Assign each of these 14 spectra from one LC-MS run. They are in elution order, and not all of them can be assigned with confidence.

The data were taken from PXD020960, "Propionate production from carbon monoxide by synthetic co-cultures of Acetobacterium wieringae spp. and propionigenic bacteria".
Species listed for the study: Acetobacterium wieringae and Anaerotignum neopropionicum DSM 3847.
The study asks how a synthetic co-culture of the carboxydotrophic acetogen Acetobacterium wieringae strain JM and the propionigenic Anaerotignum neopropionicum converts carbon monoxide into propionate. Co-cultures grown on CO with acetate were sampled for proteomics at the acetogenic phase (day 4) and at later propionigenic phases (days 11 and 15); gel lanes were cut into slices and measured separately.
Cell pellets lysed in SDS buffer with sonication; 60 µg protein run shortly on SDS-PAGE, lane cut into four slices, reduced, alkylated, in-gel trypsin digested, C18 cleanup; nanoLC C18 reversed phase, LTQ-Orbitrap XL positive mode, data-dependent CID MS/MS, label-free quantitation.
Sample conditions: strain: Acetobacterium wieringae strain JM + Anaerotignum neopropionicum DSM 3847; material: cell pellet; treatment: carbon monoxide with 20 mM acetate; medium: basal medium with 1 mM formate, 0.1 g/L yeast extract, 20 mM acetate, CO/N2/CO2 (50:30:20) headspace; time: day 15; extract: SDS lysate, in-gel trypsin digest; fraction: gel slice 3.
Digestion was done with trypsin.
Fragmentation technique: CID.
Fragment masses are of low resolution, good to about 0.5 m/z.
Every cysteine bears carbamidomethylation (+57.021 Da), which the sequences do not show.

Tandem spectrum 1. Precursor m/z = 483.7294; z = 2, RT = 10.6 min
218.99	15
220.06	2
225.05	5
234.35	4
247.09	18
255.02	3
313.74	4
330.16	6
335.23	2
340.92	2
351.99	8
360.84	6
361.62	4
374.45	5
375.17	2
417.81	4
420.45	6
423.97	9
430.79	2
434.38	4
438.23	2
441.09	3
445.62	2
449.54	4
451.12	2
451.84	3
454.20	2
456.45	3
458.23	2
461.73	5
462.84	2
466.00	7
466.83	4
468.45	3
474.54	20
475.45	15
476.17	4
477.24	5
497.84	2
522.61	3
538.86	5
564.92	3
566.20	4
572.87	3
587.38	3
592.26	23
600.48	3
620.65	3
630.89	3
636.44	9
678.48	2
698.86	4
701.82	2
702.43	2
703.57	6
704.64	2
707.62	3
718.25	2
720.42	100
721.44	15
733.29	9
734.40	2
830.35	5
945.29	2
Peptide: FVQDNESK
Posterior probability: 0.60
Assignments:
247.09,b2
375.17,b3
474.54,precursor-H2O++
477.24,y4
592.26,y5
720.42,y6
721.44,y6 iso1
733.29,b6
734.40,b6 iso1

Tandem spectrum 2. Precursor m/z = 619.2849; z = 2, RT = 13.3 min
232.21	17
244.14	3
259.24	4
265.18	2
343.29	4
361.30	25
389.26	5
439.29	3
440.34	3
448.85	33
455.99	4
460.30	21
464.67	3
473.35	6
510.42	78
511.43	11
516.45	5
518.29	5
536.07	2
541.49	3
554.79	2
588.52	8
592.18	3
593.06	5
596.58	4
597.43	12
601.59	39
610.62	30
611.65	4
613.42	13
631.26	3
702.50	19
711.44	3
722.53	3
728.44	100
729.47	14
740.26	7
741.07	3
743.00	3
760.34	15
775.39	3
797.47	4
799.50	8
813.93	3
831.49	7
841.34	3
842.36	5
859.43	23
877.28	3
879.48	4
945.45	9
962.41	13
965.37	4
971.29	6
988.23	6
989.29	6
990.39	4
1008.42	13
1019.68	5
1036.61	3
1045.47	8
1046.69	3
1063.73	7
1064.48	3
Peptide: EYNENQVEGR
Posterior probability: 0.90
Modified residues: none
Assignments:
232.21,y2
265.18,a2
361.30,y3
389.26,b3-H2O
460.30,y4
473.35,y8++
518.29,b4-H2O
588.52,y5
610.62,precursor-H2O++
702.50,y6
760.34,b6-H2O
831.49,y7
859.43,b7-H2O
945.45,y8
1045.47,b9-H2O

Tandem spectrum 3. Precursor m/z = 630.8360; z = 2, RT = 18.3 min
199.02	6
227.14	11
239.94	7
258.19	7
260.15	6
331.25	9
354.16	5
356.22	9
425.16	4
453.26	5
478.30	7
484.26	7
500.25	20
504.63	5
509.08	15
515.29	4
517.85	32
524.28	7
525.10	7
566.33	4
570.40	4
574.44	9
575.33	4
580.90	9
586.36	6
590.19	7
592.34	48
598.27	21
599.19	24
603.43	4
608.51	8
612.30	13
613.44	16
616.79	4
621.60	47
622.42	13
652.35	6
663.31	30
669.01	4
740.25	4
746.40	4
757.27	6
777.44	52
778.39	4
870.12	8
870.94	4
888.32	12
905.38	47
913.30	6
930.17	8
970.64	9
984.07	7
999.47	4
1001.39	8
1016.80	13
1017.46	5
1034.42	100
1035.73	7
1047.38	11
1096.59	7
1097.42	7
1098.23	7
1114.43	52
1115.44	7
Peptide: KMAERINSALQ
Posterior probability: 0.40
Assignments:
331.25,y3 or b3
515.29,y5-NH3
598.27,b5-H2O
599.19,b5-NH3
621.60,precursor-H2O++
1001.39,y9 or b9
1096.59,b10-H2O
1114.43,b10

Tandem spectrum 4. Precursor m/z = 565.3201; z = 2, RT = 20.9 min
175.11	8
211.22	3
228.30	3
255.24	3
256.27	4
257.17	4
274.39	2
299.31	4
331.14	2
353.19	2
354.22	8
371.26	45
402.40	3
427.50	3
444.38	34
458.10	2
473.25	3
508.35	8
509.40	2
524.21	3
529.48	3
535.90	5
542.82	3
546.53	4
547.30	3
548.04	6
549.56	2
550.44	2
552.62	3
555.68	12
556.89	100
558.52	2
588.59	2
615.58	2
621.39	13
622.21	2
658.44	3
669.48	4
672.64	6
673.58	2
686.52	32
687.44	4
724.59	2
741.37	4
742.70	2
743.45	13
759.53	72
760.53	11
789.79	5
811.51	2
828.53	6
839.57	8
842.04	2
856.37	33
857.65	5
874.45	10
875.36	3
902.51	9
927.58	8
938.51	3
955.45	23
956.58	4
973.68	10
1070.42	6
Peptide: unidentified

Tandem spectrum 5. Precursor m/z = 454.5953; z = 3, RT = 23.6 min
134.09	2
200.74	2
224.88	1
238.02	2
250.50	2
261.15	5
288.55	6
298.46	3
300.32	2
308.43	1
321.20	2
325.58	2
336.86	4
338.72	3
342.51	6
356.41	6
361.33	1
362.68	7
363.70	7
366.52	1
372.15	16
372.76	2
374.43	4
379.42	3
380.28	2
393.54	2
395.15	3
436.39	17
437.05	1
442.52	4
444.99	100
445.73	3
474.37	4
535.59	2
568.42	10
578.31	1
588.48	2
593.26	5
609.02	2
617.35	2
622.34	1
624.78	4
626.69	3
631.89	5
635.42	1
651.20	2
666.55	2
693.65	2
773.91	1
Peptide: no reliable match

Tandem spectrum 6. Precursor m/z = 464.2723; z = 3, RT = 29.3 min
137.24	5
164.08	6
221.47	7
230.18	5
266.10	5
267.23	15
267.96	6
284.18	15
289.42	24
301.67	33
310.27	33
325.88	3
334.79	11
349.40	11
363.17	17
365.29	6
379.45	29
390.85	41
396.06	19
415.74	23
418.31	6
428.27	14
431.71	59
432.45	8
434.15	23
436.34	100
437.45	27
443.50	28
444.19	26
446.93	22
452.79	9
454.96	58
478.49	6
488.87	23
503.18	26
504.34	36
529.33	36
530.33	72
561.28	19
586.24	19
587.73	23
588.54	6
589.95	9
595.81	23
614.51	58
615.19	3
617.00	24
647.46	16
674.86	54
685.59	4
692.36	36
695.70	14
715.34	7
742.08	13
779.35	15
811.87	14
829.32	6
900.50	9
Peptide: unknown

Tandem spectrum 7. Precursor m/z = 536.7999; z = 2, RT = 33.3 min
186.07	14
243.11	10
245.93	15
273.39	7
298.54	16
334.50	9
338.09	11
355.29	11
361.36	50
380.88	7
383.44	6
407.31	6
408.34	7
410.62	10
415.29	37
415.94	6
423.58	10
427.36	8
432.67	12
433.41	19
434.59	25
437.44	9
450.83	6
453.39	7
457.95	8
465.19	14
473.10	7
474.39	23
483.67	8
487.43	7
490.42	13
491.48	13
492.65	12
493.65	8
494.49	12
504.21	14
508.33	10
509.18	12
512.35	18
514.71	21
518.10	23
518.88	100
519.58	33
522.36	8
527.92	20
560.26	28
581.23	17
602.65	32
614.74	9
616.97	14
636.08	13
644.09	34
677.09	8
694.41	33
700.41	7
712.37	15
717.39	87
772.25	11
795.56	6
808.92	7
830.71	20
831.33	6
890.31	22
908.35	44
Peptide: ELLDQLDVK
Posterior probability: 0.95
Modified residues: none
Assignments:
243.11,b2
361.36,y3
415.94,y7++
453.39,b4-H2O
474.39,y4
527.92,precursor-H2O++
602.65,y5
694.41,b6-H2O
700.41,y6-NH3
712.37,b6
717.39,y6
830.71,y7

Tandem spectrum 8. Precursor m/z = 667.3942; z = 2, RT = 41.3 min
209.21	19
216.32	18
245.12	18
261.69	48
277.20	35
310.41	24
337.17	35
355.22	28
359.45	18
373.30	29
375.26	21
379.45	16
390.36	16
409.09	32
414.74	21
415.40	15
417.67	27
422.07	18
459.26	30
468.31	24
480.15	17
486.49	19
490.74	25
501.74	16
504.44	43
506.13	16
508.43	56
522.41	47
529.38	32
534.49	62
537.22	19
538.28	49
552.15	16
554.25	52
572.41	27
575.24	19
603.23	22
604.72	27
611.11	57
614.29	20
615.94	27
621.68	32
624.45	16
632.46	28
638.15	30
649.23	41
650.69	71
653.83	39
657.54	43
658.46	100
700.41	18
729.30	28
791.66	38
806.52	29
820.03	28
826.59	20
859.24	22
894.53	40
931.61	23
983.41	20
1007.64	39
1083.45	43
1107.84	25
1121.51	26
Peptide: not identified

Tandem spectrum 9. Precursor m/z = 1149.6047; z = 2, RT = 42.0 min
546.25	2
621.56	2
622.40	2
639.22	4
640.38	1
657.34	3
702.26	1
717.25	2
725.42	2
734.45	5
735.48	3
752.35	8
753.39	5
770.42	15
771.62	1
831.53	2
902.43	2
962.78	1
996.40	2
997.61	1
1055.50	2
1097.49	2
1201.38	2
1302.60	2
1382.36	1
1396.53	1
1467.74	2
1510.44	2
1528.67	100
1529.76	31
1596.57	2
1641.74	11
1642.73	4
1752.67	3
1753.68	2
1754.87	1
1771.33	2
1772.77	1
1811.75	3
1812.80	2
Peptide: unknown

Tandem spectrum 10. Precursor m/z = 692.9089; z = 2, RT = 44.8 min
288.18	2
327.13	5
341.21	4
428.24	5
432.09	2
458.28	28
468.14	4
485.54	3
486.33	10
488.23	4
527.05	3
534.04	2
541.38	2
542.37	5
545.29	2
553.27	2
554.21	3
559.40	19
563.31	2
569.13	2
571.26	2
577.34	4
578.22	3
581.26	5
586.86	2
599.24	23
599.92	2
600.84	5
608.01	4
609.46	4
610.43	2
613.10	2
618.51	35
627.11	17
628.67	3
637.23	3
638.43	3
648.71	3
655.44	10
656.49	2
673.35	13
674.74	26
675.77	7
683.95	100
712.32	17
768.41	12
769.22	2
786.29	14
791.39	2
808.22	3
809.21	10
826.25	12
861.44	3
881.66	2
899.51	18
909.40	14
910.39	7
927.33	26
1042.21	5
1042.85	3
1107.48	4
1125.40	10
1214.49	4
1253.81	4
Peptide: unassigned

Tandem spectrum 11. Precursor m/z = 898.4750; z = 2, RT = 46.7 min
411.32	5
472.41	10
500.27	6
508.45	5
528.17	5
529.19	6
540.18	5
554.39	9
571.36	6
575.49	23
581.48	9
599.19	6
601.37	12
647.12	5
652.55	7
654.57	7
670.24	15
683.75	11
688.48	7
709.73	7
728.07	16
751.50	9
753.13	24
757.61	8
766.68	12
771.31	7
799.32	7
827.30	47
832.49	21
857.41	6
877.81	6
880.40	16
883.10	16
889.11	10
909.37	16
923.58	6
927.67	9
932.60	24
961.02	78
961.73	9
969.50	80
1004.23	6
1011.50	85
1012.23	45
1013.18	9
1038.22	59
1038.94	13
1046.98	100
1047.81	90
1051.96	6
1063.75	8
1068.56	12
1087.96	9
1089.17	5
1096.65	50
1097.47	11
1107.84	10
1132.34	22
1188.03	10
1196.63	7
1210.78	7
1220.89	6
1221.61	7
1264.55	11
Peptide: no confident match

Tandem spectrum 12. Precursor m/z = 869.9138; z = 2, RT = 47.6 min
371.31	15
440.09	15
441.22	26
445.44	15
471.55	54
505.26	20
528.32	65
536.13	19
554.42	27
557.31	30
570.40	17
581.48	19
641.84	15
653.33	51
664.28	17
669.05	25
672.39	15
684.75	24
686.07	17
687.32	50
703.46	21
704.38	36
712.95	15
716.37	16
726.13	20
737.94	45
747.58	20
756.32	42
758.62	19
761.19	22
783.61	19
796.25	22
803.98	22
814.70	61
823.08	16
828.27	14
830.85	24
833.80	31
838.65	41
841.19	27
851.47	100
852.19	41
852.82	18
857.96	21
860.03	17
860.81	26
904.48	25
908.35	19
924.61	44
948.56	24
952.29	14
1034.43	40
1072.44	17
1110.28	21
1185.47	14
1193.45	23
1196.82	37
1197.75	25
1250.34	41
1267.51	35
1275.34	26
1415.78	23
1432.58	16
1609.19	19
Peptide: no confident match

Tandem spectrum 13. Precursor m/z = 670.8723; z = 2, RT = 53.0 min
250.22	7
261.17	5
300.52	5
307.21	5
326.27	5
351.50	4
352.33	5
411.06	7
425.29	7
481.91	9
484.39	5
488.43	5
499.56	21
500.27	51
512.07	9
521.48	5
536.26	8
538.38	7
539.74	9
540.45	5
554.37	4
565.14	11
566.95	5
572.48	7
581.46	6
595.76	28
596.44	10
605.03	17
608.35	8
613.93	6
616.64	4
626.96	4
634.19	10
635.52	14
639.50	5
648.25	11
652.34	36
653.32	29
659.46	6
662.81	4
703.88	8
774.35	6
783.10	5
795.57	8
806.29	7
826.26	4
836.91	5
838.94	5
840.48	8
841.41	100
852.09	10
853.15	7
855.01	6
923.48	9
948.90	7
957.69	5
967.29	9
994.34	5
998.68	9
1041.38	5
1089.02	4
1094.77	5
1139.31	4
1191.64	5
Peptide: IDASIPQEILEL
Posterior probability: 0.35
Assignments:
261.17,y2
500.27,b5
841.41,y7
967.29,b9
1191.64,b11-H2O

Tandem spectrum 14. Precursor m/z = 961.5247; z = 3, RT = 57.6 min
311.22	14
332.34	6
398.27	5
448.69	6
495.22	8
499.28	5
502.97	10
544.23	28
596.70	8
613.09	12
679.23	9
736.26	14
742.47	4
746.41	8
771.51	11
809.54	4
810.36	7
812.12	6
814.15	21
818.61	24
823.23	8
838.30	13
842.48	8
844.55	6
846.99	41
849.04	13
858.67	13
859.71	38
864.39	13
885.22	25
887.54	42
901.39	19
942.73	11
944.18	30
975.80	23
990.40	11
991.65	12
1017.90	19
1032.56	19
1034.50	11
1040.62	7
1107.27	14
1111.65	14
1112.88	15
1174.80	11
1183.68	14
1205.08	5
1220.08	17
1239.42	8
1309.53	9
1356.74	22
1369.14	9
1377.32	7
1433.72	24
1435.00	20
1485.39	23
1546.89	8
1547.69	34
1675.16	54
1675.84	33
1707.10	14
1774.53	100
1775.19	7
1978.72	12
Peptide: no peptide assigned